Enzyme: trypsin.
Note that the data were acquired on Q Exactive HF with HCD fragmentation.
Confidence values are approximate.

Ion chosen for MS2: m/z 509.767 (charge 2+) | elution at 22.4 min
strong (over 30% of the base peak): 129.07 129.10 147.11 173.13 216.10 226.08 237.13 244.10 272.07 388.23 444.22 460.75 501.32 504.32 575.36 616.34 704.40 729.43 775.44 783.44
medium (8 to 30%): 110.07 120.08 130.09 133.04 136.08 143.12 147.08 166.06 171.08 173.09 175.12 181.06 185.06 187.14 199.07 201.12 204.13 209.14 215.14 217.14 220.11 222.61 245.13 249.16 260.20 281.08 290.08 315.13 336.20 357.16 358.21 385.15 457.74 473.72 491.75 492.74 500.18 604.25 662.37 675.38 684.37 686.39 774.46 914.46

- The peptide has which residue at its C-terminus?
  That is lysine (K).

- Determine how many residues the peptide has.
  A total of 9 residues.

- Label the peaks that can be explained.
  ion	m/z
y7	775.44
a2	216.10
y4	504.32
y6	704.40
b2	244.10
y5	575.36
y1	147.11
y1-H2O	129.10
b2-H2O	226.08
y1-NH3	130.09
y2	260.20
imm F	120.08
y6-H2O	686.39
b3	315.13
PFI internal	358.21

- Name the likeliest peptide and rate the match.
  NEAEAPFIK
Conf.: secure

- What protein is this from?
  Apolipoprotein Bb, tandem duplicate 1 (apobb.1, A0A8D3B725), residues 2811 to 2819; number of other genes with the same peptide: 1.

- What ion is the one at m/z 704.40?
  mz=704.40; ion=y6; description=the last 6 residues (EAPFIK), charge 1+

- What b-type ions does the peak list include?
  b2 and b3.